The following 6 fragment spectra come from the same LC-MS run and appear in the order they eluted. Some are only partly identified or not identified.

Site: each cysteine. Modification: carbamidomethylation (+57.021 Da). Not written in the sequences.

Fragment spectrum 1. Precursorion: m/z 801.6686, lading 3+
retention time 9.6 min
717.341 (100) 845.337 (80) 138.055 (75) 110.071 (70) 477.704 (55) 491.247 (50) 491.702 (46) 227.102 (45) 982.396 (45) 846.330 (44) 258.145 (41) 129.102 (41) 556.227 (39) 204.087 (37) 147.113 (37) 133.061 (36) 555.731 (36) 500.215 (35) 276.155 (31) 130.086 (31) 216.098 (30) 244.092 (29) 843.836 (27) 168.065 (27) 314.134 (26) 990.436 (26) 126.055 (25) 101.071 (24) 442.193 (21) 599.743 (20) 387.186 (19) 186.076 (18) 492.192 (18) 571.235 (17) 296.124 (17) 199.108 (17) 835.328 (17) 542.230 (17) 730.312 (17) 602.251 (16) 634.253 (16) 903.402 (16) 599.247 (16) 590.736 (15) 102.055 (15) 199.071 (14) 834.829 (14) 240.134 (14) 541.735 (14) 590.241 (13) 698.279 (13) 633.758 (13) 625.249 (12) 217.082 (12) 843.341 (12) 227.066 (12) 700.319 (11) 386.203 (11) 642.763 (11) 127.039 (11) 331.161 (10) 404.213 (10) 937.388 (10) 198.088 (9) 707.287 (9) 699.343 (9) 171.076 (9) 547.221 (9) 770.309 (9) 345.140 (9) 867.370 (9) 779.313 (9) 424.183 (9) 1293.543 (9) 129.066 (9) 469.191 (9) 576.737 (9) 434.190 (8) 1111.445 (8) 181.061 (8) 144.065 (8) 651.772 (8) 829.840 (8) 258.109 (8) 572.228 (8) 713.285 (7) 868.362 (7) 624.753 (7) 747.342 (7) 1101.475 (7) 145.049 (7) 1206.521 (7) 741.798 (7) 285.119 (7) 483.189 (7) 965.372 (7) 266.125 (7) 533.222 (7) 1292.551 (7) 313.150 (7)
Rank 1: DQSDRQDHQSSQ(deam)SGEPESQEK, 95%
Calculated monoisotopic mass: 2401.9854 Da
Bonds covered: 16 of 20
Measured neutral mass: 2401.984 Da
Peak identities: y1 = 147.113, y2 = 276.155, y3 = 404.213, y4 = 491.247, y6 = 717.341, y8 = 903.402, y9 = 990.436, y11 = 1206.521, y12 = 1293.543, b2 = 244.092, b5 = 602.251, b6 = 730.312, b7 = 845.337, b8 = 982.396, b8++ = 491.702, b9++ = 555.731, b10++ = 599.247, b11++ = 642.763, b12++ = 707.287, b14++ = 779.313, b15++ = 843.836, y1-H2O = 129.102, y1-NH3 = 130.086, y2-H2O = 258.145, y3-H2O = 386.203, y3-NH3 = 387.186, y6-NH3 = 700.319, y10-H2O = 1101.475, b2-NH3 = 227.066, b6-NH3 = 713.285, b8-NH3 = 965.372, b8-NH3++ = 483.189, b9-NH3++ = 547.221, b10-H2O++ = 590.241, b10-NH3++ = 590.736, b11-H2O++ = 633.758, b11-NH3++ = 634.253, b12-H2O++ = 698.279, b13-H2O++ = 741.798, b14-H2O++ = 770.309, b15-H2O++ = 834.829, a2 = 216.098, internal SQ(deam)-H2O = 199.071, internal EP-CO = 199.108, internal SQ(deam) = 217.082, internal EP = 227.102, internal QE = 258.109, internal HQ = 266.125, internal PES-H2O = 296.124, internal PES = 314.134, internal ESQ = 345.140, internal PESQ = 442.193, internal PESQE = 571.235, imm(Q) = 101.071, imm(E) = 102.055, imm(H) = 110.071, b10++ 13C = 599.743, b15-H2O++ 13C = 835.328

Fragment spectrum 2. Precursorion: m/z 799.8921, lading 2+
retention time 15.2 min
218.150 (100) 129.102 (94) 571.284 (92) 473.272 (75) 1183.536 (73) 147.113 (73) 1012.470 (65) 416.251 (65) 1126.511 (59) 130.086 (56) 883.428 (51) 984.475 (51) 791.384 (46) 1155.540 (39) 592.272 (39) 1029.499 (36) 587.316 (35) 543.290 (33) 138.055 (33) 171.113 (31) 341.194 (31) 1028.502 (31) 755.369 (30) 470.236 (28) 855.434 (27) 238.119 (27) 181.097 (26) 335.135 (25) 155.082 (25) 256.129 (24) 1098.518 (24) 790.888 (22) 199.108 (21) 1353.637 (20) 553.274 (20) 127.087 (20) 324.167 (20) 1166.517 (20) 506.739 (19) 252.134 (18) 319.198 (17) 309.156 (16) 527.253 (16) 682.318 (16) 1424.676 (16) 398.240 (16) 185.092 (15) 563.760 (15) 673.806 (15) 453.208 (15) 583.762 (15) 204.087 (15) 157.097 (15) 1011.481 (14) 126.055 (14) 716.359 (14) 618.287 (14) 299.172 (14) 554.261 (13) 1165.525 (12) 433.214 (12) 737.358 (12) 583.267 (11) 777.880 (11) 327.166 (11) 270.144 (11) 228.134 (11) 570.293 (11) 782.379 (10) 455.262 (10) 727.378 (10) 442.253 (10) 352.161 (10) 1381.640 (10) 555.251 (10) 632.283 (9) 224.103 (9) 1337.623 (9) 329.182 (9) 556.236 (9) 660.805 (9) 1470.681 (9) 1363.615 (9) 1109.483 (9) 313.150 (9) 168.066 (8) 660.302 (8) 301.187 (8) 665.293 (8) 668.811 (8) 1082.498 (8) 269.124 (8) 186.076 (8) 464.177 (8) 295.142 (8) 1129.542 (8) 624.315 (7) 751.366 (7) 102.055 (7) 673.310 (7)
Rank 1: PSRETPSQENGPTAK, 99%
Calculated monoisotopic mass: 1597.7696 Da
Bonds covered: 13 of 14
Measured neutral mass: 1597.770 Da
Peak identities: y1 = 147.113, y2 = 218.150, y3 = 319.198, y4 = 416.251, y5 = 473.272, y6 = 587.316, y7 = 716.359, y10 = 1028.502, y11 = 1129.542, y14++ = 751.366, b2 = 185.092, b3 = 341.194, b4 = 470.236, b5 = 571.284, b7 = 755.369, b8 = 883.428, b9 = 1012.470, b9++ = 506.739, b10 = 1126.511, b10++ = 563.760, b11 = 1183.536, b11++ = 592.272, b13 = 1381.640, y1-H2O = 129.102, y1-NH3 = 130.086, y3-H2O = 301.187, y4-H2O = 398.240, y5-H2O = 455.262, y6-NH3 = 570.293, y10-NH3 = 1011.481, b3-NH3 = 324.167, b4-NH3 = 453.208, b5-H2O = 553.274, b5-NH3 = 554.261, b7-H2O = 737.358, b8-H2O++ = 433.214, b10-NH3 = 1109.483, b10-NH3++ = 555.251, b11-H2O = 1165.525, b11-NH3 = 1166.517, b11-H2O++ = 583.267, b11-NH3++ = 583.762, b12-NH3++ = 632.283, b13-H2O = 1363.615, b13-H2O++ = 682.318, a2 = 157.097, a5 = 543.290, a7 = 727.378, a8 = 855.434, a9 = 984.475, a10 = 1098.518, a11 = 1155.540, a13 = 1353.637, precursor-H2O++ = 790.888, precursor-NH3++ = 791.384, internal GP-CO = 127.087, internal GP = 155.082, internal TP-CO = 171.113, internal TP-H2O = 181.097, internal TP = 199.108, internal GPT-H2O = 238.119, internal PTA-H2O = 252.134, internal GPT = 256.129, internal NGP = 269.124, internal PTA = 270.144, internal PSQ-H2O = 295.142, internal PSQ = 313.150, internal GPTA = 327.166, internal PSQEN = 556.236, imm(E) = 102.055, y10 13C = 1029.499

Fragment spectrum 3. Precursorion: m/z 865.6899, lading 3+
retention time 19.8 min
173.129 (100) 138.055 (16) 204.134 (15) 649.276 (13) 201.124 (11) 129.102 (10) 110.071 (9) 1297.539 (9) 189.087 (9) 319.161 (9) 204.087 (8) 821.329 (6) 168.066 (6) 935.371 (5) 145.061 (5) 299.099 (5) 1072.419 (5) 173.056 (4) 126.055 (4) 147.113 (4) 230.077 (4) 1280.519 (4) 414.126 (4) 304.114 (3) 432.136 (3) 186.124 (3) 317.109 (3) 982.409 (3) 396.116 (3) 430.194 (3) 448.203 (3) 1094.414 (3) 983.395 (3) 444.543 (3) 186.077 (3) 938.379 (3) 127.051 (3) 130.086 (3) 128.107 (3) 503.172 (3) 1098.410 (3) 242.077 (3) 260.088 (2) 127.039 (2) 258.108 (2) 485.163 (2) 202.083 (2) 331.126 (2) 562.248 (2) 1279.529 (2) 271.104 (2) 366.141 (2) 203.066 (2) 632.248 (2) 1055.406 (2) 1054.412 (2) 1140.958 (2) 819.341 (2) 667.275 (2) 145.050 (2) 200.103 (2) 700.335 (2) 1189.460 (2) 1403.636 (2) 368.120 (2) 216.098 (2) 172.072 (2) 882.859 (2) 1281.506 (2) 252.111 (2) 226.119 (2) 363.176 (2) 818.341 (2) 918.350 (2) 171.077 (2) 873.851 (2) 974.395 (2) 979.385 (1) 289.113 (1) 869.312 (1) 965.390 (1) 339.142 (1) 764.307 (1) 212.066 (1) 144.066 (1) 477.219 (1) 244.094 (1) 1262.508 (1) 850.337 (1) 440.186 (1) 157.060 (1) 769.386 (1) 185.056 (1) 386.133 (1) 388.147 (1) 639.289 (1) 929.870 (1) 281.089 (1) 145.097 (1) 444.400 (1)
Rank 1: SLN(deam)GGSDAQESNHPQHNGDSNEDGK, 75%
Measured neutral mass: 2594.048 Da
Peak identities: y1 = 147.113, y2 = 204.134, y3 = 319.161, y4 = 448.203, y5 = 562.248, y6 = 649.276, y7 = 764.307, y8 = 821.329, y9 = 935.371, y12 = 1297.539, y15++ = 818.341, y16++ = 882.859, y18++ = 982.409, b2 = 201.124, b5 = 430.194, b7 = 632.248, y1-H2O = 129.102, y1-NH3 = 130.086, y2-H2O = 186.124, y9-NH3 = 918.350, y10-H2O = 1054.412, y10-NH3 = 1055.406, y12-H2O = 1279.529, y16-H2O++ = 873.851, y17-NH3++ = 938.379, y23-NH3++ = 1189.460, b13-H2O = 1280.519, b13-NH3 = 1281.506, b19-NH3++ = 965.390, a2 = 173.129, internal GS-H2O = 127.051, internal GS = 145.061, internal NG = 172.072, internal N(deam)G = 173.056, internal SD-H2O = 185.056, internal AQ = 200.103, internal SN = 202.083, internal SD = 203.066, internal NE-CO = 216.098, internal PQ = 226.119, internal N(deam)GG = 230.077, internal GSD-H2O = 242.077, internal NE = 244.094, internal NH = 252.111, internal QE = 258.108, internal GSD = 260.088, internal DSN-H2O = 299.099, internal DSN = 317.109, internal ESN = 331.126, internal SNH = 339.142, internal HPQ = 363.176, internal NHPQ = 477.219, imm(H) = 110.071

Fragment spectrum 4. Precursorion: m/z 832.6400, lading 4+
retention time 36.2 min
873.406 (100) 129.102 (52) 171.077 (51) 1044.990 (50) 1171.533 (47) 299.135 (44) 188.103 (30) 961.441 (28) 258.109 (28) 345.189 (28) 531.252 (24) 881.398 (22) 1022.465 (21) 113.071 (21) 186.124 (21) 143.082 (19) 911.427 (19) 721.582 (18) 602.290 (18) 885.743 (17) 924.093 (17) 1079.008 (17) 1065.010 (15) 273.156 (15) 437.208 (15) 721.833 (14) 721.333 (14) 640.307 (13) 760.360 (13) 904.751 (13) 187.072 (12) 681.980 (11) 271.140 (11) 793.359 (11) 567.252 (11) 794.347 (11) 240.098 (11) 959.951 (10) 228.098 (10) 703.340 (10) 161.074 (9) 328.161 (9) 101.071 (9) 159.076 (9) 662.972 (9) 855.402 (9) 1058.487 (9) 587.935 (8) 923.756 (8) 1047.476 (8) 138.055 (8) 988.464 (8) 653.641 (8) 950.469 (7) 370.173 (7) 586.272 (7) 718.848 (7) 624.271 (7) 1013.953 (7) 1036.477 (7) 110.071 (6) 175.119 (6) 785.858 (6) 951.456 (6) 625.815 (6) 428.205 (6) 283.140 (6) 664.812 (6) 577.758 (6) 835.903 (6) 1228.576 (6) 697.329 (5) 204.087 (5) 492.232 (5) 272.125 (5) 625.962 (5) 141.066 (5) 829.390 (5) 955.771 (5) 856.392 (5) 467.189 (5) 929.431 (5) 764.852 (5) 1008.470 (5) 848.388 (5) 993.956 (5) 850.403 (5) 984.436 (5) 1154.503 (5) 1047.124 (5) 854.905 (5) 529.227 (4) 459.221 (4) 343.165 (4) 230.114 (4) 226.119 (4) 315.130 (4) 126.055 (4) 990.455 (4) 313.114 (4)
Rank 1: GESGKP(ox)GASGHNGERGPP(ox)GPQGLP(ox)GQP(ox)GTAGEP(ox)GR, 35%
Measured neutral mass: 3326.531 Da
Peak identities: y1 = 175.119, y3 = 345.189, y5 = 531.252, y6 = 602.290, y7 = 703.340, y8 = 760.360, y9 = 873.406, y9++ = 437.208, y11 = 1058.487, y12 = 1171.533, y12++ = 586.272, b2 = 187.072, b5 = 459.221, b5++ = 230.114, b19++ = 881.398, b19+++ = 587.935, b21++ = 993.956, b21+++ = 662.972, b22++ = 1022.465, b22+++ = 681.980, b23++ = 1079.008, y3-NH3 = 328.161, y7-H2O++ = 343.165, y9-H2O = 855.402, y9-H2O++ = 428.205, y10-NH3 = 984.436, y10-H2O++ = 492.232, y12-NH3 = 1154.503, y12-NH3++ = 577.758, b4-H2O = 313.114, b22-NH3++ = 1013.953, a2 = 159.076, internal AGE-H2O = 240.098, internal AGE = 258.109, internal P(ox)GT = 272.125, internal SGK = 273.156, internal GPQ = 283.140, internal P(ox)GQ = 299.135, internal P(ox)GTAGE = 529.227, imm(Q) = 101.071, imm(H) = 110.071

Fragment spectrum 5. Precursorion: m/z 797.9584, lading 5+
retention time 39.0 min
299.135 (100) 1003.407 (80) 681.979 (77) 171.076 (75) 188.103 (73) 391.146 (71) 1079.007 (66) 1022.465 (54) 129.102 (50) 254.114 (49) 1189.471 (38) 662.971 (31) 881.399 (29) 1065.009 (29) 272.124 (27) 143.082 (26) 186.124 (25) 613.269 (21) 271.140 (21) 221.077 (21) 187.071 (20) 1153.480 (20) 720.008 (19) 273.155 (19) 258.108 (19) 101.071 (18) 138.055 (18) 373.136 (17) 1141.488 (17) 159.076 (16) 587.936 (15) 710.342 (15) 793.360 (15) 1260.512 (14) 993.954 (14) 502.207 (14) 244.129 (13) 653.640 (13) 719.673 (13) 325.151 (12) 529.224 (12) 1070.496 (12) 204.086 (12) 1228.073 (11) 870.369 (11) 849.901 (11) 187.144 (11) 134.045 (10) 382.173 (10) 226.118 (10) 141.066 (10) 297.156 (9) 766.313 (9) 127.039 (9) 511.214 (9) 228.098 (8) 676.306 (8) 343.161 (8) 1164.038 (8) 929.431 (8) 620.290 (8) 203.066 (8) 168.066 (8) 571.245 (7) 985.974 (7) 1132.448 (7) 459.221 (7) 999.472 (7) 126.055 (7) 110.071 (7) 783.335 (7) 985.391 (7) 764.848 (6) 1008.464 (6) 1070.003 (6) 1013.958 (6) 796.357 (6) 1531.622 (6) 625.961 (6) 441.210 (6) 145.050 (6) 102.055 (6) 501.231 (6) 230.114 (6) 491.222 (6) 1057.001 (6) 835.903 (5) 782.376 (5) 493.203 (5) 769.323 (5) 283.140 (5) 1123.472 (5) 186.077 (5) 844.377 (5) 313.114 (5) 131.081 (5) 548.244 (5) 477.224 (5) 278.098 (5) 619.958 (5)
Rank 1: no confident match
Measured neutral mass: 3984.756 Da

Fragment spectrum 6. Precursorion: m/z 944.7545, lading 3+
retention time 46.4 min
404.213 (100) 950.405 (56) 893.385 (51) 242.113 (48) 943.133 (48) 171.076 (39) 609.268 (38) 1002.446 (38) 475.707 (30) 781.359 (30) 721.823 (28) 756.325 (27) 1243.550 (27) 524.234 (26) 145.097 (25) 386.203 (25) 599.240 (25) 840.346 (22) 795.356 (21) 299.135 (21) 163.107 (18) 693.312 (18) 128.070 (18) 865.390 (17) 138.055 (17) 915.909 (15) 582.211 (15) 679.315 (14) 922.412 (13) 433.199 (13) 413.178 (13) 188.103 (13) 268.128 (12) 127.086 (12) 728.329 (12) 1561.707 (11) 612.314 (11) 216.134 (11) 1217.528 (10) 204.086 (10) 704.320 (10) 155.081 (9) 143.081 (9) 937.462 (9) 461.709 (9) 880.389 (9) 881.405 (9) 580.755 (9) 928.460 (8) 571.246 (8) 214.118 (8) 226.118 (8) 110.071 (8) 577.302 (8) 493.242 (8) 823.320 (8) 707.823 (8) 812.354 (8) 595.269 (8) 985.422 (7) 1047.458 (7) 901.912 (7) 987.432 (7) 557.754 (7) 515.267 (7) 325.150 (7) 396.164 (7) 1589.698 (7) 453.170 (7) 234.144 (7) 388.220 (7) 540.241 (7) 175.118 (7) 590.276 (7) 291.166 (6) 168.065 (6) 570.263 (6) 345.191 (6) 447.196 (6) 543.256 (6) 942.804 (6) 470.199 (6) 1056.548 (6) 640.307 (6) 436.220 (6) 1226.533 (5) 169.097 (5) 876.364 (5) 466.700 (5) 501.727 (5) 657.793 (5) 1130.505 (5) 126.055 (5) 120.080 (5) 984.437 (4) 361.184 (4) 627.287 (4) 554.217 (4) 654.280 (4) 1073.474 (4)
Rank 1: no peptide assigned
Measured neutral mass: 2831.242 Da

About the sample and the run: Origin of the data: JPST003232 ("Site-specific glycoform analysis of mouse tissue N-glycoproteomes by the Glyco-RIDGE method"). The biological source of the sample is Mus musculus. Sample conditions: material: spleen. The sample was digested using trypsin. Data were collected on LTQ Orbitrap Velos.